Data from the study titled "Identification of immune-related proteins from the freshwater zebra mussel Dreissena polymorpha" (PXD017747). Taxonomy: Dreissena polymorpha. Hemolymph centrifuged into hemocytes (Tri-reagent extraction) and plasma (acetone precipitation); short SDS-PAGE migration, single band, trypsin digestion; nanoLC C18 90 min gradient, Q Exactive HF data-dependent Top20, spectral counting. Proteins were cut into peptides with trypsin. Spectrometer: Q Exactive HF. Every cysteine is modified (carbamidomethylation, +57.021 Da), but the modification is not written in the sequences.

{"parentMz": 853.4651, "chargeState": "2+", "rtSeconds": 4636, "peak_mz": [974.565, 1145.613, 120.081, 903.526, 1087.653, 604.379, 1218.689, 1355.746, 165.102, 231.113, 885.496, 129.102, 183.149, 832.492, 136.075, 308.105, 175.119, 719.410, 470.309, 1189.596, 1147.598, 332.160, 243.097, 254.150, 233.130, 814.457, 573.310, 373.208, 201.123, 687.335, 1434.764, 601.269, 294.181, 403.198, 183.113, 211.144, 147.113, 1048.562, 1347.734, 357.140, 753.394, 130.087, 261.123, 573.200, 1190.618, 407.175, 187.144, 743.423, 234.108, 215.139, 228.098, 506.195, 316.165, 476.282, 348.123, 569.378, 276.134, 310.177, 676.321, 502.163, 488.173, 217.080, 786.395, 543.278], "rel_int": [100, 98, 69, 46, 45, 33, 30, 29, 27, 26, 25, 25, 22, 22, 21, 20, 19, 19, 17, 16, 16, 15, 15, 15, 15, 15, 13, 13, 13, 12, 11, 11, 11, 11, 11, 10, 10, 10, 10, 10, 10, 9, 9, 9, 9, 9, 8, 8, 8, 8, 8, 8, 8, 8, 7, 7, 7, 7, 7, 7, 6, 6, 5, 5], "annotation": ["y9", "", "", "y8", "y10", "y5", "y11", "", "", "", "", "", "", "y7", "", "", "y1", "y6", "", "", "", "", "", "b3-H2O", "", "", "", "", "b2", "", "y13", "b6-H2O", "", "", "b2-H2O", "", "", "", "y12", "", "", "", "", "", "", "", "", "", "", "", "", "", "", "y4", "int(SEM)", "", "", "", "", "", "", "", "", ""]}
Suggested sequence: LSASEMIAALN[+0.9840]KTSLR
Assignment confidence: near certain
Calculated mass: 1704.9080 Da; Error: +4.5 ppm; Intensity explained: 35%; Backbone bonds with an ion: 12 of 15